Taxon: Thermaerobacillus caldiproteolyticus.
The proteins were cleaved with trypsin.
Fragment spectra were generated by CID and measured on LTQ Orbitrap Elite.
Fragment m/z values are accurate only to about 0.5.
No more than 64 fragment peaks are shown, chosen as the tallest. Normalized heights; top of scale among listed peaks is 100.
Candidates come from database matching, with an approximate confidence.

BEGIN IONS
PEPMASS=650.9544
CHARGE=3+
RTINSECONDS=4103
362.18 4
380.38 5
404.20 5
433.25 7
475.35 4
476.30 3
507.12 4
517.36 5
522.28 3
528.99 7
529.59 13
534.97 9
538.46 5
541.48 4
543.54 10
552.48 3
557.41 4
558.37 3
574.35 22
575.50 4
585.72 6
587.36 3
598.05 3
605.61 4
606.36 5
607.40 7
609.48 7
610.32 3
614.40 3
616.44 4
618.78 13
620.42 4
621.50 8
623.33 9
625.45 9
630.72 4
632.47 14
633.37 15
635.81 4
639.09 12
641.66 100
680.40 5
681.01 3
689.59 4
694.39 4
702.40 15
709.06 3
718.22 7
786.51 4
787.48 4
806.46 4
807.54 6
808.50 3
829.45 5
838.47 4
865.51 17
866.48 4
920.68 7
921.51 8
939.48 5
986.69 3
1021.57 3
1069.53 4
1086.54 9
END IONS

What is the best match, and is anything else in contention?
YDQDTTNTFYQGLNDR, probability 0.99

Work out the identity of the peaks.
404.20 y3 | 517.36 y4 | 522.28 b4 | 534.97 b9-H2O^2 | 574.35 y5 | 575.50 y5 iso1 | 614.40 y10^2 | 623.33 b5 | 625.45 b10^2 | 702.40 y6 | 838.47 b7 | 865.51 y7 | 866.48 y7 iso1 | 939.48 b8 | 1086.54 b9

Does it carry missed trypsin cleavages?
No missed sites.

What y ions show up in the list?
y3, y4, y5, y6, y7 and y10.